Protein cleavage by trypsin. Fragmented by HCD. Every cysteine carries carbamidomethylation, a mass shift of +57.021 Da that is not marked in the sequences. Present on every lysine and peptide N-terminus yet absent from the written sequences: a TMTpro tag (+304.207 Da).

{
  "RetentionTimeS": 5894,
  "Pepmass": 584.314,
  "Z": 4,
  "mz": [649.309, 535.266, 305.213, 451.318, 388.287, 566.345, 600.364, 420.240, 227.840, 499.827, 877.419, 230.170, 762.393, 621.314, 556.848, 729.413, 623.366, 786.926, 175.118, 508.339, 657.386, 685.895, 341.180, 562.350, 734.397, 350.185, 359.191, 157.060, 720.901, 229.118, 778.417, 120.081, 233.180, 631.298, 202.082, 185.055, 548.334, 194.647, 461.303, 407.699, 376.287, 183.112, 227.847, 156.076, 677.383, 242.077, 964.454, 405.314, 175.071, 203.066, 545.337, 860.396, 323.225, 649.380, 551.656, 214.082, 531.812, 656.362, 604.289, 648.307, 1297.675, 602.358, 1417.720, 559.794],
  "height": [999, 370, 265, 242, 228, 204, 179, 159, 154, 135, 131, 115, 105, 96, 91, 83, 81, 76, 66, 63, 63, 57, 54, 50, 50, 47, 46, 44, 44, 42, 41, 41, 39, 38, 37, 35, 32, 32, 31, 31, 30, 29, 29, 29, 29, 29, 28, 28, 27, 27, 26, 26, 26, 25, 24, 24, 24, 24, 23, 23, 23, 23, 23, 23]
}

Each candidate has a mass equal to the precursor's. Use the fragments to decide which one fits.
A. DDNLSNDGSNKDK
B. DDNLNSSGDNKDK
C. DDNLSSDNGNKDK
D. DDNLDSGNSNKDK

D
Ion types: b and y; matched: 10 for A, 9 for B, 9 for C and 15 for D.

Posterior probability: 0.99
Marked peaks:
| m/z | ion |
|---|---|
| 175.07 | internal DS-CO |
| 185.06 | internal DS-H2O |
| 202.08 | internal NS |
| 203.07 | internal DS |
| 229.12 | internal LD |
| 305.21 | cleaved tag |
| 420.24 | b(1)+ |
| 451.32 | y(1)+ |
| 499.83 | y(3)++ |
| 535.27 | b(2)+ |
| 548.33 | y(2)-H2O+ |
| 556.85 | y(4)++ |
| 566.35 | y(2)+ |
| 600.36 | y(5)++ |
| 621.31 | a(3)+ |
| 631.30 | b(3)-H2O+ |
| 649.31 | b(3)+ |
| 657.39 | y(6)++ |
| 677.38 | y(7)-NH3++ |
| 685.90 | y(7)++ |
| 720.90 | y(8)-NH3++ |
| 729.41 | y(8)++ |
| 734.40 | a(4)+ |
| 762.39 | b(4)+ |
| 778.42 | y(9)-NH3++ |
| 786.93 | y(9)++ |
| 860.40 | b(5)-NH3+ |
| 877.42 | b(5)+ |
| 964.45 | b(6)+ |